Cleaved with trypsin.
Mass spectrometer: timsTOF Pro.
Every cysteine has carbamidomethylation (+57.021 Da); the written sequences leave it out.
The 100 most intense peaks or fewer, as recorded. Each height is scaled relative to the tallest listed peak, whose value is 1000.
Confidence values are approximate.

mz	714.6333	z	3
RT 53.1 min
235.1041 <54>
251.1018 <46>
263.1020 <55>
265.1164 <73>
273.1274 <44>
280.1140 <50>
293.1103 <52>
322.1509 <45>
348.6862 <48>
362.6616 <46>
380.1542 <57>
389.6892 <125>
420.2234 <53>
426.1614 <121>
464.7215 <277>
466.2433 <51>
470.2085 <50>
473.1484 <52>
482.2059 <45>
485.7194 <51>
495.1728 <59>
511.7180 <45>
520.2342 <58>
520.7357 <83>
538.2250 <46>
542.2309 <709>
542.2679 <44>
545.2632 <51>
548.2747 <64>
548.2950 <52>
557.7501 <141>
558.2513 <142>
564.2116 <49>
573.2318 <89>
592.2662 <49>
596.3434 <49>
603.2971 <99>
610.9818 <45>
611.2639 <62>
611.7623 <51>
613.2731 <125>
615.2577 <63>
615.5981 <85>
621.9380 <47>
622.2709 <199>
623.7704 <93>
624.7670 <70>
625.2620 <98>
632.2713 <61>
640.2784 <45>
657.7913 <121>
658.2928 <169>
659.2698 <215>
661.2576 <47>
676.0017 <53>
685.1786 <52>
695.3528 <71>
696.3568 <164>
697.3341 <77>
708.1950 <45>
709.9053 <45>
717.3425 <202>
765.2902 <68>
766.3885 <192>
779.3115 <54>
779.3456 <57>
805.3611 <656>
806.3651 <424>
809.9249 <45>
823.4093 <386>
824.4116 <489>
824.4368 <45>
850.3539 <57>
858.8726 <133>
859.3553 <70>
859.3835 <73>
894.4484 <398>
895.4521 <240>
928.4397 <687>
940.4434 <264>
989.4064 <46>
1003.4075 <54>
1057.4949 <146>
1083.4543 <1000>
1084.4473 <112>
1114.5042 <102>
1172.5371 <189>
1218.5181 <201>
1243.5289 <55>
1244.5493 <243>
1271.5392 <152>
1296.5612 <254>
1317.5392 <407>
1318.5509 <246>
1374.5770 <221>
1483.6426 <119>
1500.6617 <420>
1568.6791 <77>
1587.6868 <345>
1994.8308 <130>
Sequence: FDYESWAEGEPNNHYGAR
Confidence in the match: almost certain
Alternatives: n/a
Theoretical neutral mass: 2140.8875 Da | Matched intensity: 31% | Observed mass: 2140.878 Da
What each peak is: 235.1041 is a2; 263.1020 is b2; 426.1614 is b3; 464.7215 is y8++; 466.2433 is y4; 495.1728 is internal DYES; 520.2342 is y9-H2O++; 520.7357 is y9-NH3++; 557.7501 is y10++; 558.2513 is y10++ 13C; 603.2971 is y5; 613.2731 is y11-H2O++; 622.2709 is y11++; 657.7913 is y12++; 658.2928 is y12++ 13C; 717.3425 is y6; 850.3539 is y15-NH3++; 858.8726 is y15++; 928.4397 is y8; 989.4064 is y17-NH3++; 1057.4949 is y9; 1114.5042 is y10; 1243.5289 is y11; 1296.5612 is y12-H2O; 1483.6426 is y13-NH3; 1500.6617 is y13; 1587.6868 is y14; 1994.8308 is y17